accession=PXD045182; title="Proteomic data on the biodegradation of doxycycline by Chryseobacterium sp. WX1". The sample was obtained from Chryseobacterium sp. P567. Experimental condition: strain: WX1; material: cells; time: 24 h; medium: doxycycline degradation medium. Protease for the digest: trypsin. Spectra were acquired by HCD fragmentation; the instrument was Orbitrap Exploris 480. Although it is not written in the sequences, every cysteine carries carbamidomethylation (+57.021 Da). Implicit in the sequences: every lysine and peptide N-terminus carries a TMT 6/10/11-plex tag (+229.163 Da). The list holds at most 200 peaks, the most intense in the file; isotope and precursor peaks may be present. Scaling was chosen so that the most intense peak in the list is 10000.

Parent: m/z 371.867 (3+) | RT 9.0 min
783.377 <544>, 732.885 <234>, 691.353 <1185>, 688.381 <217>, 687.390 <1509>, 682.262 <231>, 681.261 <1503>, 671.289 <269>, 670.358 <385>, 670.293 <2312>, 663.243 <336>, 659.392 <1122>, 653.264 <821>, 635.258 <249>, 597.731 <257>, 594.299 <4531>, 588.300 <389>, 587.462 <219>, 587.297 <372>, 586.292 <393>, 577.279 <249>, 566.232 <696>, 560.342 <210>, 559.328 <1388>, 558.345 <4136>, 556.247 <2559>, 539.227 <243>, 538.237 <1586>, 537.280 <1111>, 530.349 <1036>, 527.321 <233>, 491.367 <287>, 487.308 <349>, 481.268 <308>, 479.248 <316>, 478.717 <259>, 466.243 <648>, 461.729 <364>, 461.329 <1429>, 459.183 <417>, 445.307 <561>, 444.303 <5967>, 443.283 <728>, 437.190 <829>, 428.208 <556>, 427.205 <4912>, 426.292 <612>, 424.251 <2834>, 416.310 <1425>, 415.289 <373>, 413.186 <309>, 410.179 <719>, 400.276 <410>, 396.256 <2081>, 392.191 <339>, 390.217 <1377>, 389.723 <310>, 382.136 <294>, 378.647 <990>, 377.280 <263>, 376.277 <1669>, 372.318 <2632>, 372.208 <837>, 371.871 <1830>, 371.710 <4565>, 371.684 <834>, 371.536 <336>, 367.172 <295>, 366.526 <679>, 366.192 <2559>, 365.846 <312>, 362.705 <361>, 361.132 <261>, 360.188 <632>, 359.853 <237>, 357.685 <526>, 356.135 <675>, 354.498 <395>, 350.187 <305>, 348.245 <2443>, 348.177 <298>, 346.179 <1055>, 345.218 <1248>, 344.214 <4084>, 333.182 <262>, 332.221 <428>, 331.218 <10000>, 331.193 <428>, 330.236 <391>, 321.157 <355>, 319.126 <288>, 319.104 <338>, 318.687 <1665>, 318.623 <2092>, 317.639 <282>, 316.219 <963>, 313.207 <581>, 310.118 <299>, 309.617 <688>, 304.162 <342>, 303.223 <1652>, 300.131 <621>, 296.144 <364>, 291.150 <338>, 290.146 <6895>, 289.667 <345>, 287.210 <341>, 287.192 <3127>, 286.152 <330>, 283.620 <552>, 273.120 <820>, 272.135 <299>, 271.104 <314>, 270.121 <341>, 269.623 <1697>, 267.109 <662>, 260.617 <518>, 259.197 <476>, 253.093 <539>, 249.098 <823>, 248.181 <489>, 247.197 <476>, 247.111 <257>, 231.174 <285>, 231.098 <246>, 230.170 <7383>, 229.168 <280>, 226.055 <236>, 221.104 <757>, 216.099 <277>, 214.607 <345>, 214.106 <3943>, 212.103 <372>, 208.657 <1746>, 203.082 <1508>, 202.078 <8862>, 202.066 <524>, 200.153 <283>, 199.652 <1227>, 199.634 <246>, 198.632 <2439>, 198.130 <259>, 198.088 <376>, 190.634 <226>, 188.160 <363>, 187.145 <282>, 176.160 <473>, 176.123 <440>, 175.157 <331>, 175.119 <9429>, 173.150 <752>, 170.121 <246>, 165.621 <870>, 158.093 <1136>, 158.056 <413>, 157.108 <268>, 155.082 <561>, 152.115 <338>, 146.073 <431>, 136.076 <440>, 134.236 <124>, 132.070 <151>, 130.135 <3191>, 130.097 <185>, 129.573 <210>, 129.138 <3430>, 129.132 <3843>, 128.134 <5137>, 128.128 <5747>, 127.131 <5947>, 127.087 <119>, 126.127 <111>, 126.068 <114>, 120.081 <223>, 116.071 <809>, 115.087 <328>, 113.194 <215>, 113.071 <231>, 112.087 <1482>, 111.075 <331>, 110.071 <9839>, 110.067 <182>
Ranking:
1. TINEHDR (confidence 99%)
Mods: only the fixed ones | Molecular formula: C43[13C]4H77N14[15N]O16 | Calculated mass: 1112.5777 Da | Share of listed intensity explained: 55% | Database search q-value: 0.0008 | Measured neutral mass: 1112.579 Da
What each peak is:
110.071 → Imm-H
111.075 → Imm-H iso1
112.087 → Imm-R-NH3
126.127 → tag reporter
127.131 → tag reporter
128.128 → tag reporter
128.134 → tag reporter
129.132 → tag reporter
129.138 → tag reporter
130.135 → tag reporter
157.108 → y1-H2O
158.093 → y1-NH3
175.119 → y1
176.123 → y1 iso1
214.106 → y3 2+
214.607 → y3 2+ iso1
230.170 → cleaved tag
231.174 → cleaved tag iso1
249.098 → internal-EH-H2O
253.093 → internal-HD
267.109 → internal-EH
269.623 → y4-H2O 2+
270.121 → y4-H2O 2+ iso1
272.135 → y2-H2O
273.120 → y2-NH3
290.146 → y2
291.150 → y2 iso1
303.223 → a1
331.218 → b1
332.221 → b1 iso1
366.192 → precursor-NH3 3+
366.526 → precursor-NH3 3+ iso1
382.136 → internal-EHD
392.191 → y6 2+
410.179 → y3-NH3
416.310 → a2
426.292 → b2-H2O
427.205 → y3
428.208 → y3 iso1
444.303 → b2
445.307 → b2 iso1
461.729 → b6-NH3 2+
530.349 → a3
538.237 → y4-H2O
539.227 → y4-NH3
556.247 → y4
558.345 → b3
653.264 → y5-NH3
659.392 → a4
670.293 → y5
670.358 → b4-NH3
687.390 → b4
783.377 → y6